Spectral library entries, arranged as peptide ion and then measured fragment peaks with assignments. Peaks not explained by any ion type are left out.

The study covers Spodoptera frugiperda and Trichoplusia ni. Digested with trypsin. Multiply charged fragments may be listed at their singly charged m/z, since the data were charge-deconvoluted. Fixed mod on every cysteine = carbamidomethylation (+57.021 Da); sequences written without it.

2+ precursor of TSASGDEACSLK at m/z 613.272
117.066 4 SG-CO internal
127.050 9 SG-H2O internal
129.103 16 y1-H2O
130.087 10 y1-NH3
131.082 25 SA-CO internal
133.043 5 imm(C(cam))
141.066 3 SA-H2O internal
145.061 12 SG internal
147.113 19 y1
159.077 26 SA internal
161.092 74 a2
171.077 100 b2-H2O
173.056 3 GD internal
189.087 51 b2
201.087 4 EA internal
228.098 5 SAS-H2O internal
232.075 3 AC internal
242.114 46 b3-H2O
245.077 5 DE internal
246.108 4 SAS internal
260.088 8 SGD internal
260.124 7 b3
260.197 8 y2
302.099 3 GDE internal
316.114 4 DEA internal
319.107 3 ACS internal
329.146 4 b4-H2O
331.126 4 ASGD internal
347.229 22 y3
373.135 4 GDEA internal
389.130 3 SGDE internal
507.261 25 y4
578.297 28 y5
689.328 5 y6-H2O
707.339 25 y6
822.366 16 y7
879.387 45 y8
948.409 7 y9-H2O
966.420 61 y9
1019.446 4 y10-H2O
1037.457 35 y10
1124.489 6 y11
Probability: 99%

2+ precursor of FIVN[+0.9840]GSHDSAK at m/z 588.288
110.072 13 imm(H)
120.081 76 imm(F)
129.102 9 y1-H2O
130.087 6 y1-NH3
147.113 9 y1
187.108 2 VN[+0.9840]-CO internal
215.103 2 VN[+0.9840] internal
218.150 2 y2
233.165 100 a2
253.093 5 HD internal
261.160 31 b2
305.182 6 y3
340.124 2 SHD internal
397.147 8 N[+0.9840]GSH internal
411.162 2 HDSA internal
420.210 8 y4
539.257 2 y5-H2O
557.268 8 y5
644.302 3 y6
683.310 2 y7-H2O
701.322 28 y7
798.335 6 y8-H2O
816.348 32 y8
897.406 8 y9-H2O
915.417 48 y9
1028.498 2 y10
Probability: 99%

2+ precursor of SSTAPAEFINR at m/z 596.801
120.081 3 imm(F)
141.102 8 AP-CO internal
145.097 4 TA-CO internal
147.076 5 a2
155.082 4 TA-H2O internal
157.061 3 b2-H2O
158.092 2 y1-NH3
169.097 10 AP internal
173.092 3 TA internal
175.072 5 b2
175.119 11 y1
201.087 1 AE internal
258.109 39 b3-H2O
272.135 4 y2-NH3
276.118 6 b3
289.162 4 y2
298.140 8 PAE internal
329.145 10 b4-H2O
348.157 1 AEF internal
402.246 4 y3
445.208 7 PAEF internal
549.315 14 y4
558.294 2 PAEFI internal
660.344 2 y5-H2O
678.357 13 y5
749.394 18 y6
829.422 5 y7-NH3
846.447 100 y7
917.485 9 y8
1000.522 3 y9-H2O
1018.531 4 y9
Probability: 99%